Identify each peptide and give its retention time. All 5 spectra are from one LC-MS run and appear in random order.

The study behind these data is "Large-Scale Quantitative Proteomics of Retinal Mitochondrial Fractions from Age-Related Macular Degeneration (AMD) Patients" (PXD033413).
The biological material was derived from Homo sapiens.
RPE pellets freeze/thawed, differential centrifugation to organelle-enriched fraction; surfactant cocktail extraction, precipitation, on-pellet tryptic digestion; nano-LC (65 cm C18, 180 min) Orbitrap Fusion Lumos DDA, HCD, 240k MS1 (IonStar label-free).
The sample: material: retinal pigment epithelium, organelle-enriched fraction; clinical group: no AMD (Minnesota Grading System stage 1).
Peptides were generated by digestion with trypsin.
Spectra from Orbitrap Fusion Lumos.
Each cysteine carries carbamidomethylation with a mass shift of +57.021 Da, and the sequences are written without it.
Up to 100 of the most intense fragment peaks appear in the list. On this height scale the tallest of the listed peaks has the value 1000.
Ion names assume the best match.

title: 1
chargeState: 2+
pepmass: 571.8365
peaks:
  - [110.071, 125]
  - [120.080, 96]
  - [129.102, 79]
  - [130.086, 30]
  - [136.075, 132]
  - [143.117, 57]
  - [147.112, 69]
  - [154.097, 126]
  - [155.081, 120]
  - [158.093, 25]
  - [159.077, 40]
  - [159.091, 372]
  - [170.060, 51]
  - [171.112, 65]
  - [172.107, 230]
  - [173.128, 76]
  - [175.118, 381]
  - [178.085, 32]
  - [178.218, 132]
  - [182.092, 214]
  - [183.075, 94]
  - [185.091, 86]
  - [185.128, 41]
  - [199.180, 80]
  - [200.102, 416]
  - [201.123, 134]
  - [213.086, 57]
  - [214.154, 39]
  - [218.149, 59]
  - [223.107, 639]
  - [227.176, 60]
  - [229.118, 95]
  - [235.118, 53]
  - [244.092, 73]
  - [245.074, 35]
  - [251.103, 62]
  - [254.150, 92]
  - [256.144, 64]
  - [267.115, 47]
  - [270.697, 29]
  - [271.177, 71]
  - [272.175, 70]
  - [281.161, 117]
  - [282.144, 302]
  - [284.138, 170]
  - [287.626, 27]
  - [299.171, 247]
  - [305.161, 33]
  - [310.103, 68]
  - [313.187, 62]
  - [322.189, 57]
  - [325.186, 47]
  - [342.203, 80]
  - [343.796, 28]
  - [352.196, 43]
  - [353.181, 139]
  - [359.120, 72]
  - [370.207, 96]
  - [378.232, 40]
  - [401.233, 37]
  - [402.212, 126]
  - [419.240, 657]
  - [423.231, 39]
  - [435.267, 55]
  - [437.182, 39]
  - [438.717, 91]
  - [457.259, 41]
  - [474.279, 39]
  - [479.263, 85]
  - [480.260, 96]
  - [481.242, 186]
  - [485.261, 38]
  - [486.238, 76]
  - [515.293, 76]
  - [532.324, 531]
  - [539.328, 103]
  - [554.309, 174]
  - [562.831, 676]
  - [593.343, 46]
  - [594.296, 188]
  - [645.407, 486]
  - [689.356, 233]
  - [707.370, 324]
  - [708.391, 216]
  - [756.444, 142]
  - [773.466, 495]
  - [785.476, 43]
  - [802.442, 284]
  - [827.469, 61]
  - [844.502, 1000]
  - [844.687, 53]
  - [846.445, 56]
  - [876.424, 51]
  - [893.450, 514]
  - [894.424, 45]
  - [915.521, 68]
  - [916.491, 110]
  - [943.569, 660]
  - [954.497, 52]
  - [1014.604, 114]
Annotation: 175.118 -> y1, 322.189 -> y2, 419.240 -> y3, 532.324 -> y4, 645.407 -> y5, 773.466 -> y6, 844.502 -> y7, 943.569 -> y8, 1014.604 -> y9, 200.102 -> b2, 299.171 -> b3, 370.207 -> b4, 158.093 -> y1-NH3, 305.161 -> y2-NH3, 402.212 -> y3-NH3, 515.293 -> y4-NH3, 756.444 -> y6-NH3, 827.469 -> y7-NH3, 182.092 -> b2-H2O, 183.075 -> b2-NH3, 281.161 -> b3-H2O, 282.144 -> b3-NH3, 352.196 -> b4-H2O, 353.181 -> b4-NH3, 480.260 -> b5-H2O, 481.242 -> b5-NH3, 593.343 -> b6-H2O, 172.107 -> a2, 271.177 -> a3, 562.831 -> precursor-H2O++, 143.117 -> int. AV-CO, 171.112 -> int. AV, 199.180 -> int. IL-CO, 227.176 -> int. IL, 313.187 -> int. AQI, 120.080 -> immonium F
Potential peptides:
* QAVAQILPFR (very high, 99%)
Probably co-isolated: SYWLDNFAK (2+, m/z 572.28): 147.112 -> y1, 218.149 -> y2, 251.103 -> b2, 437.182 -> b3, 479.263 -> y4, 707.370 -> y6, 893.450 -> y7
tR = 88.7 min

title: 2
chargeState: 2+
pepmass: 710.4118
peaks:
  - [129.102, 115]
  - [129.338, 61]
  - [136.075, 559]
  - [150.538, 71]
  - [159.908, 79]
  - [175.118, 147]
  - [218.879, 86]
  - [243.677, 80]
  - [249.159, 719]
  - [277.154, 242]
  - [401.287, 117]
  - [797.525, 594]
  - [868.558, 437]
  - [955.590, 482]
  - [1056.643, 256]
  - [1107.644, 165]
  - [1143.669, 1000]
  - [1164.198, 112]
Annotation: 175.118 -> y1, 401.287 -> y3, 797.525 -> y7, 868.558 -> y8, 955.590 -> y9, 1056.643 -> y10, 1143.669 -> y11, 277.154 -> b2, 249.159 -> a2, 136.075 -> immonium Y
Potential peptides:
* LYSTSASPLVLLR (very high, 99%)
tR = 107.4 min

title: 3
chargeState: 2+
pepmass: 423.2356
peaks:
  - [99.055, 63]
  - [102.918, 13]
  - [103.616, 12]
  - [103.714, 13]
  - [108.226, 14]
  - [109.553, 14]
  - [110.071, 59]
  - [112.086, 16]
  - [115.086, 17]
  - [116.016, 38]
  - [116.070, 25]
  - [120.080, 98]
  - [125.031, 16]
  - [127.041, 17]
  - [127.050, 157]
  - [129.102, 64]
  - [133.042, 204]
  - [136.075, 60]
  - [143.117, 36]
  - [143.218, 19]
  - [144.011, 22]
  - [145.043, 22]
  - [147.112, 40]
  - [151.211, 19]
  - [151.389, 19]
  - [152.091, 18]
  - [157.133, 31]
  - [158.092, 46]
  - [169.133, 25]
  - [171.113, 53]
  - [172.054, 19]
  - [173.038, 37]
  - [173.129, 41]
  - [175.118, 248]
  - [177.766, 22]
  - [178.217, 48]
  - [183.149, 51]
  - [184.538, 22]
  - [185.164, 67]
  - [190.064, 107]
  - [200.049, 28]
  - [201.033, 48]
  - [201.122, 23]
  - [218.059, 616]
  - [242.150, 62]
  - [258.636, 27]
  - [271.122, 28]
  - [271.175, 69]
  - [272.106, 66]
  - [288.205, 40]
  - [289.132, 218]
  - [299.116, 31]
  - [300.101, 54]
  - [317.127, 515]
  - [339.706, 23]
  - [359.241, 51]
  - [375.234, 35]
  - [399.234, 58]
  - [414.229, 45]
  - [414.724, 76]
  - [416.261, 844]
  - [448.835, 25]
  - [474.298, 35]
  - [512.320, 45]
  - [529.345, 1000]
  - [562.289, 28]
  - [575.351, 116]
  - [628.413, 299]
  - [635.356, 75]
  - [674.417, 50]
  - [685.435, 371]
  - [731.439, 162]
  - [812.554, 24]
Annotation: 175.118 -> y1, 288.205 -> y2, 359.241 -> y3, 416.261 -> y4, 529.345 -> y5, 628.413 -> y6, 685.435 -> y7, 218.059 -> b2, 317.127 -> b3, 158.092 -> y1-NH3, 271.175 -> y2-NH3, 399.234 -> y4-NH3, 512.320 -> y5-NH3, 200.049 -> b2-H2O, 299.116 -> b3-H2O, 133.042 -> a1, 190.064 -> a2, 289.132 -> a3, 414.229 -> precursor-H2O++, 414.724 -> precursor-NH3++, 242.150 -> int. LGA, 112.086 -> immonium R-NH3
Potential peptides:
* CGVLGALR (very high, 99%)
Probably co-isolated: IGVTVLSR (2+, m/z 422.77): 171.113 -> b2, 375.234 -> y3, 575.351 -> y5, 674.417 -> y6, 731.439 -> y7
tR = 49.8 min

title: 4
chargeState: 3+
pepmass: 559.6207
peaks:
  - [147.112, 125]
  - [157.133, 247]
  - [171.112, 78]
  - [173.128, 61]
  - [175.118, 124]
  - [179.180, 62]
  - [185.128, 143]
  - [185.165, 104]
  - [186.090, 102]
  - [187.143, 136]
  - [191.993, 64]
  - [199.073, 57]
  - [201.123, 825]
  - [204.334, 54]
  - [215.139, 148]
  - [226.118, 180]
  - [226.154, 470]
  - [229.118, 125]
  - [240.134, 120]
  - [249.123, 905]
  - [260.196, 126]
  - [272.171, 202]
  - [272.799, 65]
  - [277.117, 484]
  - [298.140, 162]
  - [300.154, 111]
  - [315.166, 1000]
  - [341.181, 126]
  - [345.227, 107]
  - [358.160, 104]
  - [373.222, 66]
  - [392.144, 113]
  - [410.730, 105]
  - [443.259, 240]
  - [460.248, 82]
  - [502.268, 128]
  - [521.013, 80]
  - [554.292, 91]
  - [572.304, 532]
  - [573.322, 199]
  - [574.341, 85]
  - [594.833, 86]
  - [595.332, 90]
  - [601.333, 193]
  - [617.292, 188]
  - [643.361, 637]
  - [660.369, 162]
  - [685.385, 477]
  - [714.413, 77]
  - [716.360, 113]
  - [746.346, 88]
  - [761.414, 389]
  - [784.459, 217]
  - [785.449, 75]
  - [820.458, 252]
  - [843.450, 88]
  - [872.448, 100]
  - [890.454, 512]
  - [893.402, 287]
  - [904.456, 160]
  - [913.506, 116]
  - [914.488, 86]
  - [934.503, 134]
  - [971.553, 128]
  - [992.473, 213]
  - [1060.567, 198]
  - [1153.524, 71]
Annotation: 315.166 -> y3, 443.259 -> y4, 572.304 -> y5, 685.385 -> y6, 784.459 -> y7, 913.506 -> y8, 1060.567 -> y9, 594.833 -> y10++, 643.361 -> y11++, 277.117 -> b2, 392.144 -> b3, 617.292 -> b5, 893.402 -> b7, 992.473 -> b8, 298.140 -> y3-NH3, 554.292 -> y5-H2O, 746.346 -> b6-H2O, 249.123 -> a2, 201.123 -> int. EV-CO, 226.118 -> int. PQ, 226.154 -> int. PK, 229.118 -> int. EV, 341.181 -> int. DPK, 373.222 -> int. PKF, 502.268 -> int. PKFE, 601.333 -> int. PKFEV, 714.413 -> int. PKFEVI, 595.332 -> y10++ isotope
Potential peptides:
* FEDPKFEVIEKPQA (very high, 99%)
tR = 64.5 min

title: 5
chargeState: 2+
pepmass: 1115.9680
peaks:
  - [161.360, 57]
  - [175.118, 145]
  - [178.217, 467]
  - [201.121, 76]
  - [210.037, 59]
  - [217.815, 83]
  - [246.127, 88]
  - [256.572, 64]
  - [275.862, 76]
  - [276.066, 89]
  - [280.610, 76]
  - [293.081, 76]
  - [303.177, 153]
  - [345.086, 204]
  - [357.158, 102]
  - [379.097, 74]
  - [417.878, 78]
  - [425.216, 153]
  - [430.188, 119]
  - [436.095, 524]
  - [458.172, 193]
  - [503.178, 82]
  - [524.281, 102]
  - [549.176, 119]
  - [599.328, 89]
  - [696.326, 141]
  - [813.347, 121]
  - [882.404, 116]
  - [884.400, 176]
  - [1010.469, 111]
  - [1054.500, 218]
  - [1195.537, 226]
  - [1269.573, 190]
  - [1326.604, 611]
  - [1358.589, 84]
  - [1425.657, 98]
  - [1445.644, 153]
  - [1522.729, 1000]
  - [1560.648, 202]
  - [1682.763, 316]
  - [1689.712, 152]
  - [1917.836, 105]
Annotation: 175.118 -> y1, 425.216 -> y3, 524.281 -> y4, 813.347 -> y6, 884.400 -> y7, 1054.500 -> y9, 1269.573 -> y11, 1326.604 -> y12, 1425.657 -> y13, 1522.729 -> y14, 1682.763 -> y15, 276.066 -> b2, 436.095 -> b3, 549.176 -> b4, 357.158 -> int. CPV
Potential peptides:
* CDCICPVGSQGLACEVSYR (very high, 99%)
Probably co-isolated: TVNDLEDSYGQQWTYEQR (2+, m/z 1116.49): 201.121 -> b2, 303.177 -> y2, 696.326 -> y5, 882.404 -> y6, 1010.469 -> y7, 1445.644 -> y11, 1689.712 -> y13
tR = 72.9 min